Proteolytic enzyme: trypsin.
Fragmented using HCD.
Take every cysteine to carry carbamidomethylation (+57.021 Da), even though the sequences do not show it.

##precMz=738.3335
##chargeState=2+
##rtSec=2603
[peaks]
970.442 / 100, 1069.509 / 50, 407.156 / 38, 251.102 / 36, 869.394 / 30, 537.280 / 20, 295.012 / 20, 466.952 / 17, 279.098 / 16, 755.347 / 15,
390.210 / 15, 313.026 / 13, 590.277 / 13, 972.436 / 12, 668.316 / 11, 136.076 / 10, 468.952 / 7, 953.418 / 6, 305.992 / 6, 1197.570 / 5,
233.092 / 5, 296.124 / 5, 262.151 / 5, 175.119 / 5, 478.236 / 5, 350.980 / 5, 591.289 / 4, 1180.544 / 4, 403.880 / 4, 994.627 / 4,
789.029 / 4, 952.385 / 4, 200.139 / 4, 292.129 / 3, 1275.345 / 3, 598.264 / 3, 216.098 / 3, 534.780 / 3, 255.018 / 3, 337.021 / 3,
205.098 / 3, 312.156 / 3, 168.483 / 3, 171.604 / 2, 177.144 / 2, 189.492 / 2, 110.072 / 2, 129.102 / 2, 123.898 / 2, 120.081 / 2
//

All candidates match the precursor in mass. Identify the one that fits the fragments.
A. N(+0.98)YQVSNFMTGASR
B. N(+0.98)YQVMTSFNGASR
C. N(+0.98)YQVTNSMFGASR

N(+0.98)YQVTNSMFGASR, candidate C. How many b and y ions match? 8 for A, 8 for B and 12 for C.

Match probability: 0.99
Assigned peaks: y9 at 970.442; y10 at 1069.509; b3 at 407.156; a2 at 251.102; y8 at 869.394; y5 at 537.280; b2 at 279.098; y7 at 755.347; y4 at 390.210; y11-H2O++ at 590.277; y6 at 668.316; immonium Y at 136.076; y9-NH3 at 953.418; y11 at 1197.570; y2 at 262.151; y1 at 175.119; y11-NH3 at 1180.544; int(YQ) at 292.129; int(TN) at 216.098; int(FG) at 205.098; immonium F at 120.081